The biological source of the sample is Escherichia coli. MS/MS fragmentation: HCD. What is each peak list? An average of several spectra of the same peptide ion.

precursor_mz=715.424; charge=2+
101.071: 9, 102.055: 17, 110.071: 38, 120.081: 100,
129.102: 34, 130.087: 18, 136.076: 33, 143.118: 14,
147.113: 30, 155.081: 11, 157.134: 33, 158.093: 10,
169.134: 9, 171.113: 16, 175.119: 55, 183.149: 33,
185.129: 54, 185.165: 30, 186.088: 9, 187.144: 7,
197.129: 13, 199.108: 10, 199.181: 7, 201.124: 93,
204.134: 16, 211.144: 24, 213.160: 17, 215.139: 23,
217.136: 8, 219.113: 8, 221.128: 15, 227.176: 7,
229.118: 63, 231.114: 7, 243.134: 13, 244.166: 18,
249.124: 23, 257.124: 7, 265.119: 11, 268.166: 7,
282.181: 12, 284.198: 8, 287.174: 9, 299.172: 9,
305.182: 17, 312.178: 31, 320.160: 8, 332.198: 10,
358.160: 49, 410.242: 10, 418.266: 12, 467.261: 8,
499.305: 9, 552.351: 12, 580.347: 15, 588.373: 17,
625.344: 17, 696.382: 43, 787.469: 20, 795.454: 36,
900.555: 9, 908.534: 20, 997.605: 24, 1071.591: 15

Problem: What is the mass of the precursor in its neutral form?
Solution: Multiplying (m/z − 1.00728) by 2 gives a neutral mass of 1428.833 Da.

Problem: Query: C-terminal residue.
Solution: Lysine (K)

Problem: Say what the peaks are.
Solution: {"147.113": "y1 +K", "204.134": "y2 +G", "305.182": "y3 +T", "418.266": "y4 +L", "588.373": "y6 +GL", "787.469": "y8 +AQ", "900.555": "y9 +L", "997.605": "y10 +P", "499.305": "y10^2", "185.129": "b2 +IA", "332.198": "b3 +F", "129.102": "y1-H2O", "130.087": "y1-NH3", "287.174": "y3-H2O", "157.134": "a2", "257.124": "int AQG", "282.181": "int PLA", "284.198": "int GLL", "299.172": "int QGL", "320.160": "int AFT", "410.242": "int PLAQ", "467.261": "int PLAQG", "580.347": "int PLAQGL", "101.071": "imm. Q", "120.081": "imm. F"}

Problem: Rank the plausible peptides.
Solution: IAFTPLAQGLLTGK
P(correct): 99%

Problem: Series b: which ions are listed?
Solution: b2 and b3.

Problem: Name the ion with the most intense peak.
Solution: The annotation at m/z 120.081 is imm. F, which stands for the immonium ion of phenylalanine.